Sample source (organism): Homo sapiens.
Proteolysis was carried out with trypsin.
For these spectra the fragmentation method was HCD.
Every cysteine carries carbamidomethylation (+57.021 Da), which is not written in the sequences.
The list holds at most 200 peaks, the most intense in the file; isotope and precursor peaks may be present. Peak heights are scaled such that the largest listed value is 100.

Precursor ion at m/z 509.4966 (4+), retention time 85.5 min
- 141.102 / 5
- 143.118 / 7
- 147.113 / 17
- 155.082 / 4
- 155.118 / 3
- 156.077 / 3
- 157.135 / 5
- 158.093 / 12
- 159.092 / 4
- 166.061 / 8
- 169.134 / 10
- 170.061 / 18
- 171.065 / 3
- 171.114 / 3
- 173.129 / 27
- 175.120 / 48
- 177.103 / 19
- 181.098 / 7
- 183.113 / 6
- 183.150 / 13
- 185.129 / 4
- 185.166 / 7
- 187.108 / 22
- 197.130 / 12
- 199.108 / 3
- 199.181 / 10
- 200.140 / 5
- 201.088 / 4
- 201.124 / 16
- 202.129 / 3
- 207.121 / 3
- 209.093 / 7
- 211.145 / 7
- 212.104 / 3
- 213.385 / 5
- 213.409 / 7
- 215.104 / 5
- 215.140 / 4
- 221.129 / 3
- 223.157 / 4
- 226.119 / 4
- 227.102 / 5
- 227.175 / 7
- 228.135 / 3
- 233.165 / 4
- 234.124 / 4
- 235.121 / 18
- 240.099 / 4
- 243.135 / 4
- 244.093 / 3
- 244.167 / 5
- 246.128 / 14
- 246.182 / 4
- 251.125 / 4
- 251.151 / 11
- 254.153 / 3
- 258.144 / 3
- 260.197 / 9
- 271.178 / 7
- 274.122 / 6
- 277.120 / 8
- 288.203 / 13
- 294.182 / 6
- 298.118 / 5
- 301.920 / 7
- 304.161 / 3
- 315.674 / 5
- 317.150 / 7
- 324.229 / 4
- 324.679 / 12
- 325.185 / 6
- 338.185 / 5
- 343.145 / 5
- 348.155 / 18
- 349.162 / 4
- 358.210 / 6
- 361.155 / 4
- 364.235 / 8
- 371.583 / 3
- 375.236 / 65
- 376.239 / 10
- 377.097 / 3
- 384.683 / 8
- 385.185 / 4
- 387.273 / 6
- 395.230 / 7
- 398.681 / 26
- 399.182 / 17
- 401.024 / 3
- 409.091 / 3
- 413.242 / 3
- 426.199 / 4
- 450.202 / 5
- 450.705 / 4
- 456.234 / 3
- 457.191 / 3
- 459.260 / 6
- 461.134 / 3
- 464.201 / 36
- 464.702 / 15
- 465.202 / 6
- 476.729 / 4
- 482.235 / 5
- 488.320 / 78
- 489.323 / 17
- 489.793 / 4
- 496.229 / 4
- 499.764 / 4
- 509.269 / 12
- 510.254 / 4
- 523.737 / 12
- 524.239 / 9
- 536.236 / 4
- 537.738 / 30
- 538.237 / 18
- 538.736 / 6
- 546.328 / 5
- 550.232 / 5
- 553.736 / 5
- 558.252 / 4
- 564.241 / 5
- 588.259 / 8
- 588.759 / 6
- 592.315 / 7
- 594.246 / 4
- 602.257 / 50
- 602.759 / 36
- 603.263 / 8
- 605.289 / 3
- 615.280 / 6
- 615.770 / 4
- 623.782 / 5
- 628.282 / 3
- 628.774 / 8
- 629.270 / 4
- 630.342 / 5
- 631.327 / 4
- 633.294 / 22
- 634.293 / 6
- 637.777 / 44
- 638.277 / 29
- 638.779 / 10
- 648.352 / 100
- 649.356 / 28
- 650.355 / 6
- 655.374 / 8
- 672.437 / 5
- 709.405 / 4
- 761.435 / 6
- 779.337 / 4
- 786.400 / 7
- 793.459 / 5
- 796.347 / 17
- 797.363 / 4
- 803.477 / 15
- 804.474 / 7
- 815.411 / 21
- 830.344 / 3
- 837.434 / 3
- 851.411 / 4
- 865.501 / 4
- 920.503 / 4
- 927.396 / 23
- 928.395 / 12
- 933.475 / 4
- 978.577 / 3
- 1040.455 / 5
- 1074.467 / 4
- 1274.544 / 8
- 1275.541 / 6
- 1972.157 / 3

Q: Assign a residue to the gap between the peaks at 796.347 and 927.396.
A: The difference is 131.049, which corresponds to methionine (M), residue mass 131.040.

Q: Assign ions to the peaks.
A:
- 648.352: y5
- 488.320: y4
- 375.236: y3
- 602.257: b9^2
- 175.120: y1
- 637.777: b10^2
- 602.759: b9^2+i
- 464.201: b7^2
- 537.738: b8^2
- 638.277: b10^2+i
- 649.356: y5+i
- 173.129: internal LS-28
- 398.681: b6^2
- 927.396: b7
- 633.294: b5
- 538.237: b8^2+i
- 235.121: b2
- 348.155: internal FEA
- 399.182: internal HFN
- 489.323: y4+i
- 796.347: b6
- 201.124: internal LS
- 464.702: b7^2+i
- 246.128: internal IC-28
- 288.203: y2
- 928.395: b7+i
- 324.679: y5^2
- 158.093: y1-17
- 376.239: y3+i
- 638.779: b10^2+2i
- 603.263: b9^2+2i
- 1274.544: b10
- 628.774: b10-18^2
- 277.120: internal FE
- 271.178: y2-17
- 317.150: b5^2
- 1275.541: b10+i
- 650.355: y5+2i
- 465.202: b7^2+2i
- 274.122: internal IC
- 615.280: b5-18
- 761.435: y6
- 183.113: internal LS-18
- 358.210: y3-17
- 538.736: b8^2+2i
- 634.293: b5+i
- 315.674: y5-18^2
- 343.145: internal CLS-18
- 157.135: internal AI-28
- 630.342: y5-18
- 629.270: b10-18^2+i
- 631.327: y5-17
- 361.155: internal CLS
- 536.236: internal HFNH
- 496.229: b4
- 201.088: internal EA
- 1074.467: b8
- 185.129: internal AI
- 202.129: internal LS+i

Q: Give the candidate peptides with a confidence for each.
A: PHFNHYMFEAICLSIR
ID confidence: confident, 99%

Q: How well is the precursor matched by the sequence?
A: Expected m/z 509.4974; deviation -1.5 ppm.

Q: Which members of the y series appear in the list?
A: y1, y2, y3, y4, y5 and y6.

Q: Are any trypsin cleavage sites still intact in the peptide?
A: None were missed.

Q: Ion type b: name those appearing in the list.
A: b2, b4, b5, b6, b7, b8, b9 and b10.